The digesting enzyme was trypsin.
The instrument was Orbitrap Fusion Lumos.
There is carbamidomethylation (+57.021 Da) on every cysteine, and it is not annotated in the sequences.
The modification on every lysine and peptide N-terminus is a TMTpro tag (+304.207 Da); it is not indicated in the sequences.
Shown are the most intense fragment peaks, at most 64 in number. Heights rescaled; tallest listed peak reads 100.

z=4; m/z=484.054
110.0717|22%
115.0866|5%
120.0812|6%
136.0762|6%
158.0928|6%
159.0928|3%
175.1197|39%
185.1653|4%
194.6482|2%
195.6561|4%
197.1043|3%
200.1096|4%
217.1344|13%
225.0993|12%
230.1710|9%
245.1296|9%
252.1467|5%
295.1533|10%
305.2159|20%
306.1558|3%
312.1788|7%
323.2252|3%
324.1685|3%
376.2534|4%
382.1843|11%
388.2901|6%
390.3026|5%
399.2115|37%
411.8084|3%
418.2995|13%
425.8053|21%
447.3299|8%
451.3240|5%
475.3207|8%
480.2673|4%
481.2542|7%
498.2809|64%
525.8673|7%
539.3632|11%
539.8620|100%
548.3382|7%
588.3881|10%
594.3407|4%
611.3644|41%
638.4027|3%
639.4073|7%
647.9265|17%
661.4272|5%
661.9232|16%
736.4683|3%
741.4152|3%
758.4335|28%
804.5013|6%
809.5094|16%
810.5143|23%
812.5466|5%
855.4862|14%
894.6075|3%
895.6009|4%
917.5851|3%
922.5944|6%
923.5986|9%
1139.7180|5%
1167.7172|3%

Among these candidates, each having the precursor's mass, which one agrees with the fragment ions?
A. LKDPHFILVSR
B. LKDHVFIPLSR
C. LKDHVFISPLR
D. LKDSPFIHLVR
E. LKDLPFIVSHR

Final answer: E, LKDLPFIVSHR. Per candidate, the matched b and y ions number 3 for A, 3 for B, 3 for C, 3 for D and 13 for E.

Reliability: 99%
Ion assignments:
* 539.8620 = b4++
* 498.2809 = y4
* 611.3644 = y5
* 175.1197 = y1
* 399.2115 = y3
* 758.4335 = y6
* 110.0717 = imm(H)
* 425.8053 = b2++
* 305.2159 = tag ion
* 661.9232 = b6++
* 855.4862 = y7
* 418.2995 = b1
* 217.1344 = int(PF-CO)
* 225.0993 = int(SH)
* 382.1843 = y3-NH3
* 295.1533 = y2-NH3
* 588.3881 = b5++
* 245.1296 = int(PF)
* 312.1788 = y2
* 481.2542 = y4-NH3
* 548.3382 = int(KD)
* 158.0928 = y1-NH3
* 120.0812 = imm(F)
* 661.4272 = int(KDL)
* 390.3026 = a1
* 594.3407 = y5-NH3
* 480.2673 = y4-H2O
* 200.1096 = y3++
* 324.1685 = int(VSH)
* 197.1043 = int(SH-CO)
* 306.1558 = int(VSH-H2O)